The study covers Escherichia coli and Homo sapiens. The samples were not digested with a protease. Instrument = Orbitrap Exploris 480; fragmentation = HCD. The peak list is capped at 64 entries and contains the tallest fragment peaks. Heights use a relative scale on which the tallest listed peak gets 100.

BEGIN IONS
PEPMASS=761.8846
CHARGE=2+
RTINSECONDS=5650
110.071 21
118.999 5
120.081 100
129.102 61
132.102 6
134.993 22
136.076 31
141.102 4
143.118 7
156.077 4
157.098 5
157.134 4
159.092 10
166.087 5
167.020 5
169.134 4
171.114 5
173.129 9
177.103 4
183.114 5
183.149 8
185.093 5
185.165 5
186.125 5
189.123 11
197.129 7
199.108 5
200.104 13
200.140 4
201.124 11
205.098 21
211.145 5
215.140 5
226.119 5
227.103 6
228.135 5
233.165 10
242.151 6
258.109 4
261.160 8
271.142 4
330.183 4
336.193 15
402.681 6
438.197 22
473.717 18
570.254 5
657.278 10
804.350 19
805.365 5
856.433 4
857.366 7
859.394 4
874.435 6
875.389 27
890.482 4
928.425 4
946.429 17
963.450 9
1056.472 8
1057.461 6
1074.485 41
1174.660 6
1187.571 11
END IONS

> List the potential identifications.
* SPEGSAQFAAQIFGL | 90%

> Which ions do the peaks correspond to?
132.102 = y1, 189.123 = y2, 336.193 = y3, 185.093 = b2, 657.278 = b7, 804.350 = b8, 875.389 = b9, 946.429 = b10, 1074.485 = b11, 1187.571 = b12, 171.114 = y2-H2O, 928.425 = b10-H2O, 1056.472 = b11-H2O, 1057.461 = b11-NH3, 157.098 = a2, 177.103 = internal FG-CO, 199.108 = internal PE-CO, 200.104 = internal AQ, 205.098 = internal FG, 227.103 = internal PE, 233.165 = internal IF-CO, 242.151 = internal QI, 261.160 = internal IF, 271.142 = internal AAQ, 570.254 = internal PEGSAQ, 120.081 = imm(F)